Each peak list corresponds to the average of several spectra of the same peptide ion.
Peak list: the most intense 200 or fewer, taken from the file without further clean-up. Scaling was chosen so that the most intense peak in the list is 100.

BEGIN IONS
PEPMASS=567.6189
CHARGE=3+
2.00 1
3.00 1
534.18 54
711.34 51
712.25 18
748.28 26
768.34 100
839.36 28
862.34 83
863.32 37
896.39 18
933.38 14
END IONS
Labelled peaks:
748.28: y7
862.34: y9
933.38: y10
711.34: b9
768.34: b10
839.36: b11
896.39: b12
712.25: b9 isotope
863.32: y9 isotope
Call: RGIGGGGGVGAGGSQPSSSR
Assignment confidence: highly likely
Alternative assignments: none close
Mods: none; Formula: C66H113N27O26; Cleavages seen: 5 of 19; Order not shown by the fragments: R1-V9, S14-R20

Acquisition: The sample was obtained from Zea mays. Tandem mass spectra were obtained by HCD. MS2 resolution: low (0.5 m/z tolerance).